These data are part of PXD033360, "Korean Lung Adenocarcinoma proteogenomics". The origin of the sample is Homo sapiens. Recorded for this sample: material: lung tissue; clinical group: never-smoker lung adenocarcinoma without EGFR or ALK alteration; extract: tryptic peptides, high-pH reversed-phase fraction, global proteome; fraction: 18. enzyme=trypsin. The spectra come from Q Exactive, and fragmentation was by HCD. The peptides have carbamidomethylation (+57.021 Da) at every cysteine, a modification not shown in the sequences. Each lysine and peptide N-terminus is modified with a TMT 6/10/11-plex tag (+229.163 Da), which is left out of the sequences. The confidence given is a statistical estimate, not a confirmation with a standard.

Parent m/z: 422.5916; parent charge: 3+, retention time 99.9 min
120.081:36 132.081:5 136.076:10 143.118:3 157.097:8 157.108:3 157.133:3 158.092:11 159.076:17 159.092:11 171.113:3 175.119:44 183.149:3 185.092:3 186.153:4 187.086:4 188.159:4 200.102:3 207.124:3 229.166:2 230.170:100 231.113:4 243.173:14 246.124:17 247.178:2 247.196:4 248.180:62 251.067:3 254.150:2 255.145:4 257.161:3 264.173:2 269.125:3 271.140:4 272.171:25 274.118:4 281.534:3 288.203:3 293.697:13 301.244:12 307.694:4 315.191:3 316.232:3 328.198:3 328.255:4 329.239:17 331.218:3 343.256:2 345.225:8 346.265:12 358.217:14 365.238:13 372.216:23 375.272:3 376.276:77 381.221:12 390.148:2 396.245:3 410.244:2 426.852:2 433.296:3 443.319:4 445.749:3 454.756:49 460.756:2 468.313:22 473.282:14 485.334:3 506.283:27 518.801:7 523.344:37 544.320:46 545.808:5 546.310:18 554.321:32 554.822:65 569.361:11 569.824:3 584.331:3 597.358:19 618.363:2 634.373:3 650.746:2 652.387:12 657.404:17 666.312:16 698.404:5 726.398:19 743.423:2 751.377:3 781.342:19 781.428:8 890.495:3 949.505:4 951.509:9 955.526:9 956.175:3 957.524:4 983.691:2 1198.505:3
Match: LAAEEFK (confidence 55%) / IAAEEFK (confidence 35%)
What each peak is for the first candidate:
y1 376.276
y2 523.344
y3 652.387
y4 781.428
b1 343.256
b3 485.334
b5 743.423
b6 890.495
y3-H2O 634.373
imm(F) 120.081
tag ion 230.170